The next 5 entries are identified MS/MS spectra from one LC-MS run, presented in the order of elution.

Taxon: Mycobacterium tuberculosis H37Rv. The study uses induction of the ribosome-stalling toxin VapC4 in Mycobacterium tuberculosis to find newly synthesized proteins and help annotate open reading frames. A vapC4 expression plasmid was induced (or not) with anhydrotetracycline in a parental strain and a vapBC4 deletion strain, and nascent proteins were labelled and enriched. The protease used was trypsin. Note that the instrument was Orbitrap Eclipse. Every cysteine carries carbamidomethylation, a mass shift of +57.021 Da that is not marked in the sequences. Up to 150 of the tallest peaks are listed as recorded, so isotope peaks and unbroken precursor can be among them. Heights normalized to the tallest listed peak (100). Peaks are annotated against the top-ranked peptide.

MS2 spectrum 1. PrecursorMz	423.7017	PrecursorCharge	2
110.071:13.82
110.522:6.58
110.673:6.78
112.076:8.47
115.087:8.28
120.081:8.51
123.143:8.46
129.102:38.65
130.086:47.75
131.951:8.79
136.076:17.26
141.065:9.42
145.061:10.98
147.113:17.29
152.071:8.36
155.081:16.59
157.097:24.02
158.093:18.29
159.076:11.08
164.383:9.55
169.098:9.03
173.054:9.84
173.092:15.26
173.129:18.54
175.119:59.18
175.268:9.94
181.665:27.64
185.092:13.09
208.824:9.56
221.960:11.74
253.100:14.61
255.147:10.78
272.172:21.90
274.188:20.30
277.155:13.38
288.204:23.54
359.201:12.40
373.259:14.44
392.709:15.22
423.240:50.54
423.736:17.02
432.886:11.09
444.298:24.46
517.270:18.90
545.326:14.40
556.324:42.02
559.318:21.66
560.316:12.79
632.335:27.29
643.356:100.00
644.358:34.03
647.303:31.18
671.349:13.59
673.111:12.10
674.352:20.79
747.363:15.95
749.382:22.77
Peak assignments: [(175.12, "y1 +R"), (274.19, "y2 +V"), (373.26, "y3 +V"), (444.30, "y4 +A"), (559.32, "y5 +D"), (674.35, "y6 +D"), (173.05, "b2 +DG"), (158.09, "y1-NH3"), (145.06, "a2"), (560.32, "y5 isotope")]
Call: DGDDAVVR
How sure: 0.99

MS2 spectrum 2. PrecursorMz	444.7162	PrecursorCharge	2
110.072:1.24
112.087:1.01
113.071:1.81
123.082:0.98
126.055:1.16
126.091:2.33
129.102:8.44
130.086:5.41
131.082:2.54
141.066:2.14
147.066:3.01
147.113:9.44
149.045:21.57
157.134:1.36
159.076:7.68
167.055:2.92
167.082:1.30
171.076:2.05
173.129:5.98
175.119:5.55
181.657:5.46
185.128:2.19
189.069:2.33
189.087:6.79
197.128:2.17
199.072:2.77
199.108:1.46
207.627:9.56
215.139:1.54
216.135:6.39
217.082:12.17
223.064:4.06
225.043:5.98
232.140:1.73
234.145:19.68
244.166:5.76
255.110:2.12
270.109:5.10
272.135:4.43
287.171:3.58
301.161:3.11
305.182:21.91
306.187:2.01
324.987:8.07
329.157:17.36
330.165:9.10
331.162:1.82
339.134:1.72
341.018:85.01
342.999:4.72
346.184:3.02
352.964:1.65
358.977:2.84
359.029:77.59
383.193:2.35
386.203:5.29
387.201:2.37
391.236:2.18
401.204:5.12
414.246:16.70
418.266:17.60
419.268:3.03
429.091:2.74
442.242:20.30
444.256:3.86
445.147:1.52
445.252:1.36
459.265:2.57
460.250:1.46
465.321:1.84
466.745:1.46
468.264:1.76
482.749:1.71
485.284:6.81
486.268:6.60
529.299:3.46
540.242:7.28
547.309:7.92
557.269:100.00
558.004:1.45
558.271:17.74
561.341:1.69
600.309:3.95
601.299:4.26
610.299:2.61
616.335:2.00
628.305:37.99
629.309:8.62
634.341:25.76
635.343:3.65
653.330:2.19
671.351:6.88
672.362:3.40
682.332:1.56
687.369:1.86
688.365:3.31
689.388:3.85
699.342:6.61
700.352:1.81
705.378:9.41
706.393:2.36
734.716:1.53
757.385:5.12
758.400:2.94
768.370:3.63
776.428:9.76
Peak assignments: [(175.12, "y1 +R"), (387.20, "y3 +PD"), (486.27, "y4 +V"), (601.30, "y5 +D"), (757.39, "y7 +GV"), (189.07, "b2 +MG"), (272.14, "y2-H2O"), (468.26, "y4-H2O"), (112.09, "R-NH3 immonium")]
Call: MGVDVPDR
How sure: 0.90
Another precursor seems to contribute: RDGIDAASEIASK (3+), giving y1 147.11, y2 234.15, y3 305.18, b3 329.16, y4 418.27, b4 442.24, y5 547.31, b5 557.27, b6 628.31, y6 634.34, b7 699.34, y7 705.38

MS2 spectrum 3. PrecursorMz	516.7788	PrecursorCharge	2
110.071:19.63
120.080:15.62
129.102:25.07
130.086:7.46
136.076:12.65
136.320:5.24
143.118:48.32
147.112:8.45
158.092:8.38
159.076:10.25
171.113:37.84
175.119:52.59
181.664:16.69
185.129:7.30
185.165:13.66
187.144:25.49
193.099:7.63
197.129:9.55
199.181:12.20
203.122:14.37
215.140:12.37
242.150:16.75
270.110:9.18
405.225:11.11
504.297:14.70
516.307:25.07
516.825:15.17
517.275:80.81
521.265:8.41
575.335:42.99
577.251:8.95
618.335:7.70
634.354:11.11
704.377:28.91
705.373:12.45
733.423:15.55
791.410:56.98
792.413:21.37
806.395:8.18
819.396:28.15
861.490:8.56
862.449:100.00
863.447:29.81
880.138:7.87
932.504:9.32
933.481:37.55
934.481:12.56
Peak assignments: [(175.12, "y1 +R"), (405.23, "y3 +MV"), (504.30, "y4 +V"), (575.34, "y5 +A"), (704.38, "y6 +E"), (791.41, "y7 +S"), (862.45, "y8 +A"), (933.48, "y9 +A"), (171.11, "b2 +VA"), (242.15, "b3 +A"), (158.09, "y1-NH3"), (143.12, "a2"), (159.08, "internal AS"), (792.41, "y7 isotope"), (863.45, "y8 isotope"), (934.48, "y9 isotope")]
Call: VAASEAVMVR
How sure: 0.99

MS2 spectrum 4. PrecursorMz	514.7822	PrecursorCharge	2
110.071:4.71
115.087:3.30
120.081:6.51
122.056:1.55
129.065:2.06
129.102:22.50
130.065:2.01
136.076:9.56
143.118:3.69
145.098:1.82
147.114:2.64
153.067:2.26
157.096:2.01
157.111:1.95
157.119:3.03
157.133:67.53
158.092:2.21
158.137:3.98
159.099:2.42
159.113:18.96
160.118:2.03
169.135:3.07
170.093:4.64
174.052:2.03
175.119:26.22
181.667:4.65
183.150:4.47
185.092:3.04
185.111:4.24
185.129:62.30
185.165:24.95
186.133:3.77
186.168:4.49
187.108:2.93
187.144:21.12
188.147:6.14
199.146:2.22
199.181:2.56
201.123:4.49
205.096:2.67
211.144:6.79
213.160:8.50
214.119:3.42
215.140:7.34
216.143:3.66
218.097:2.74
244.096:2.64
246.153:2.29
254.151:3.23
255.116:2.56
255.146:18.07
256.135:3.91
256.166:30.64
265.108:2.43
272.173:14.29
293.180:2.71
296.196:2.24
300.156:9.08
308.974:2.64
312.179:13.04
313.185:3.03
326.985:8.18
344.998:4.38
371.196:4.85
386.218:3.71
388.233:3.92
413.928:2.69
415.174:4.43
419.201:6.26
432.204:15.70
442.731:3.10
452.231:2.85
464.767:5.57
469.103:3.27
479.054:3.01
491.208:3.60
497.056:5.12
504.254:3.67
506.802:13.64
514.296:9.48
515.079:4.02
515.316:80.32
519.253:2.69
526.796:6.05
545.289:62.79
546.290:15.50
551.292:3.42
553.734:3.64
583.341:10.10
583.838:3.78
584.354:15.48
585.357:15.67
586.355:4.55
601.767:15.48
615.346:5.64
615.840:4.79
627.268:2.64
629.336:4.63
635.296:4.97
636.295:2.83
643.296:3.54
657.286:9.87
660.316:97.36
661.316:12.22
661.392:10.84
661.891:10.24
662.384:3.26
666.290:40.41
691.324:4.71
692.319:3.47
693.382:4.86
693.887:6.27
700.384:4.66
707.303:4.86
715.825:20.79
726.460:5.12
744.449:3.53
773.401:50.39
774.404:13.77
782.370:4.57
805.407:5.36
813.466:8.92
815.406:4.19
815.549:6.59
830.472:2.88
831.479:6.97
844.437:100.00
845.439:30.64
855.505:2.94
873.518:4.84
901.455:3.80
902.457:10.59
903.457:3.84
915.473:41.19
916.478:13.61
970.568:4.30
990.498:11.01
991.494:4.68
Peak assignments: [(175.12, "y1 +R"), (272.17, "y2 +P"), (432.20, "y3 +C"), (545.29, "y4 +L"), (660.32, "y5 +D"), (773.40, "y6 +L"), (844.44, "y7 +A"), (915.47, "y8 +A"), (185.13, "b2 +LA"), (256.17, "b3 +A"), (157.11, "y1-H2O"), (158.09, "y1-NH3"), (255.15, "y2-NH3"), (415.17, "y3-NH3"), (157.13, "a2"), (300.16, "internal ALD"), (371.20, "internal AALD"), (158.14, "a2 isotope"), (186.13, "b2 isotope"), (546.29, "y4 isotope"), (661.32, "y5 isotope"), (774.40, "y6 isotope"), (845.44, "y7 isotope"), (916.48, "y8 isotope")]
Call: LAALDLCPR
How sure: 0.99

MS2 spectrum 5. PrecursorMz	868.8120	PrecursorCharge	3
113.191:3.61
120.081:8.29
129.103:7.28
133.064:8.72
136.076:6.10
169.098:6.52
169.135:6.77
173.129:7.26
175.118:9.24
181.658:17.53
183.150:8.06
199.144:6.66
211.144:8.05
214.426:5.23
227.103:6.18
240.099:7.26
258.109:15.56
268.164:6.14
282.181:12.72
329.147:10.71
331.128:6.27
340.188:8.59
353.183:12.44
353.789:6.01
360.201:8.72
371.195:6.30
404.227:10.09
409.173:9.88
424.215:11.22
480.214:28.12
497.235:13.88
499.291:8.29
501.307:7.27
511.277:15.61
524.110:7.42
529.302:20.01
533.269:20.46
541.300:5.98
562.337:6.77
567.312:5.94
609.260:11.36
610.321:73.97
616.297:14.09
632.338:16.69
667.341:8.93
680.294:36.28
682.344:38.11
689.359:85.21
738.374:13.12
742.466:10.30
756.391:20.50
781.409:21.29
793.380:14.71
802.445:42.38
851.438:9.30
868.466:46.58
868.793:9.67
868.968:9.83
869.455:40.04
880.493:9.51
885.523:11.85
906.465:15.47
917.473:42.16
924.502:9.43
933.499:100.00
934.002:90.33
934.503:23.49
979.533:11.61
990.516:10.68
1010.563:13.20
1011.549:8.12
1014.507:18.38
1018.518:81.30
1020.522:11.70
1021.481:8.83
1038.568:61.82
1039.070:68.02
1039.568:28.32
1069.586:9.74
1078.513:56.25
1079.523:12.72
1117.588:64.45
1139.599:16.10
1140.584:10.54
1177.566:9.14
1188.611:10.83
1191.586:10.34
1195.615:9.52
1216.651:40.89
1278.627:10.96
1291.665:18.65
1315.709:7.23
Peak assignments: [(175.12, "y1 +R"), (360.20, "y3 +GQ"), (742.47, "y7"), (1010.56, "y9 +HM"), (1139.60, "y10 +E"), (933.50, "y18 2+"), (1038.57, "y20 2+ +PL"), (529.30, "b5"), (924.50, "y18-H2O 2+"), (227.10, "b2-NH3"), (501.31, "a5"), (934.00, "y18 2+ isotope"), (934.50, "y18 2+ 2nd isotope"), (1039.07, "y20 2+ isotope"), (1039.57, "y20 2+ 2nd isotope")]
Call: DKATLPLPGGTTTLVEHMVGILGQR
How sure: 0.90
Another precursor seems to contribute: VNDPALPELAGVDVVVTDLGVEQTR (3+), giving b3 329.15, y3 404.23, b5 497.24, y4 533.27, b6 610.32, y5 632.34, y6 689.36, y7 802.45, y8 917.47, y9 1018.52, y10 1117.59, y11 1216.65, b13 1291.67